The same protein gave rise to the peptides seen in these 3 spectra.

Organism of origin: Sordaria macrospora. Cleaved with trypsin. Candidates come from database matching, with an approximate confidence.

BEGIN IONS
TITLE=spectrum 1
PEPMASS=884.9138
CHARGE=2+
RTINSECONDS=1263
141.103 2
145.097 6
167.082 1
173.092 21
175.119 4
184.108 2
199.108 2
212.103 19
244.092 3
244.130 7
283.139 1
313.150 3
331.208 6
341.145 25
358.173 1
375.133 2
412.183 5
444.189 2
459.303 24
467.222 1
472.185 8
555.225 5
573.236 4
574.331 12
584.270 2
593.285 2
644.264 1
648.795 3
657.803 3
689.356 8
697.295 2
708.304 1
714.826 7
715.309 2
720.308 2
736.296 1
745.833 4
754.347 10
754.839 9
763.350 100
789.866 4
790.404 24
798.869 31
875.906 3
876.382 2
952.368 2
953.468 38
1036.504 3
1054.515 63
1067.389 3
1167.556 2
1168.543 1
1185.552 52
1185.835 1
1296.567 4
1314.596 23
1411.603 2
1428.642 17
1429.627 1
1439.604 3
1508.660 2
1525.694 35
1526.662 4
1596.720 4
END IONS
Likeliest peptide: TAAPNEMTYTDDKGVR
Estimated probability: 99%
Alternatives: n/a
Assigned peaks:
145.097 → a2
173.092 → b2
175.119 → y1
184.108 → int(PN-CO)
212.103 → int(PN)
244.092 → int(NE)
244.130 → b3
283.139 → int(APN)
331.208 → y3
341.145 → int(PNE)
375.133 → int(NEM)
412.183 → int(APNE)
459.303 → y4
472.185 → int(PNEM)
573.236 → int(PNEMT)
574.331 → y5
584.270 → b6
593.285 → y10++
648.795 → y11-H2O++
657.803 → y11++
689.356 → y6
697.295 → b7-H2O
714.826 → y12++
715.309 → b7
736.296 → int(PNEMTY)
754.347 → y13-H2O++
754.839 → y13-NH3++
763.350 → y13++
789.866 → y14-H2O++
790.404 → y7
798.869 → y14++
875.906 → p-H2O++
953.468 → y8
1036.504 → y9-H2O
1054.515 → y9
1167.556 → y10-H2O
1185.552 → y10
1314.596 → y11
1411.603 → y12-NH3
1428.642 → y12
1508.660 → y13-NH3
1525.694 → y13
1596.720 → y14

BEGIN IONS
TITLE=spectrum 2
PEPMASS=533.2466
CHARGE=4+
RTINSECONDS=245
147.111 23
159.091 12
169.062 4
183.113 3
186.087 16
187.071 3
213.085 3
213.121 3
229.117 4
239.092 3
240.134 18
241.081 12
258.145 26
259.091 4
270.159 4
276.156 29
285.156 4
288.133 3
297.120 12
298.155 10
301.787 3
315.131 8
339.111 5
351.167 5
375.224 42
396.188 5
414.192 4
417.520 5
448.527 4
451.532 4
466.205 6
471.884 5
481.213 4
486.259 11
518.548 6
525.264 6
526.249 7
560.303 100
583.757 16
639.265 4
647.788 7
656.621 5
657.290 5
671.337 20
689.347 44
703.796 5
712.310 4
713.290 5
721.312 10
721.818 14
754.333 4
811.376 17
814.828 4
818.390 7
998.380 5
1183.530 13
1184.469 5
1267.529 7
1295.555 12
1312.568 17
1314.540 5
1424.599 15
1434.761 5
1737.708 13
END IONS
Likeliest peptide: KWEETHKEDEEEGQVEK
Estimated probability: 99%
Alternatives: n/a
Assigned peaks:
147.111 → y1
159.091 → immonium W
169.062 → int(EG-H2O)
186.087 → int(GQ)
187.071 → int(EG)
229.117 → int(VE)
241.081 → int(EE-H2O)
258.145 → y2-H2O
259.091 → int(EE)
276.156 → y2
285.156 → int(GQV)
297.120 → int(EGQ-H2O)
298.155 → b2-NH3
315.131 → int(EGQ)
375.224 → y3
481.213 → b11+++
486.259 → y4-NH3
526.249 → b8-NH3++
560.303 → y5
583.757 → b9-NH3++
647.788 → b10-H2O++
657.290 → b5-NH3
671.337 → y6-H2O
689.347 → y6
712.310 → b11-H2O++
721.312 → b11++
721.818 → b11++ iso1
811.376 → b6
818.390 → y7
1183.530 → b9
1295.555 → b10-NH3
1312.568 → b10
1424.599 → b11-NH3

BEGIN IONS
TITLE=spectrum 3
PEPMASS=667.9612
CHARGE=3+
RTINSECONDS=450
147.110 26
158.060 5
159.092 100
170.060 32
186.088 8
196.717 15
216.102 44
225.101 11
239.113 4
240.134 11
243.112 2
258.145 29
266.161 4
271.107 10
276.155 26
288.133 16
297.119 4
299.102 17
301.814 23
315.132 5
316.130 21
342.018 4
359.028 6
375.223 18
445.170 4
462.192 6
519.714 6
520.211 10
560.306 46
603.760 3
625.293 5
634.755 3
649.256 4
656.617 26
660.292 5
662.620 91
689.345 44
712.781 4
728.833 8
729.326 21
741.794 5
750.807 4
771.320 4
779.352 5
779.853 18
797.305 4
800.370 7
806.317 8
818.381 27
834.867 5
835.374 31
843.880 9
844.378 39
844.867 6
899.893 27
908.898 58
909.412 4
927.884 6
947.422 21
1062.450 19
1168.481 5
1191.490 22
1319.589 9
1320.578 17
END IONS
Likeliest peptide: WEETHKEDEEEGQVEK
Estimated probability: 99%
Alternatives: n/a
Assigned peaks:
159.092 → immonium W
186.088 → int(GQ)
239.113 → int(TH)
258.145 → y2-H2O
266.161 → int(HK)
276.155 → y2
288.133 → a2
316.130 → b2
375.223 → y3
445.170 → b3
462.192 → b7-NH3++
519.714 → b8-NH3++
560.306 → y5
660.292 → y11++
689.345 → y6
712.781 → b11-H2O++
728.833 → y12++
741.794 → b12-NH3++
779.352 → y13++
800.370 → y7-H2O
818.381 → y7
834.867 → y14-H2O++
835.374 → y14-NH3++
843.880 → y14++
899.893 → y15-NH3++
947.422 → y8
1062.450 → y9
1191.490 → y10
1319.589 → y11

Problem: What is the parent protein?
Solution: Uncharacterized protein (SMACR_09191, A0A8S8ZWD1).

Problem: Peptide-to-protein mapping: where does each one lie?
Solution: TAAPNEMTYTDDKGVR (62-77), KWEETHKEDEEEGQVEK (120-136), WEETHKEDEEEGQVEK (121-136).

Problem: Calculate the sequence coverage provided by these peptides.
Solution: They cover 24% of the protein, 33 of its 137 residues.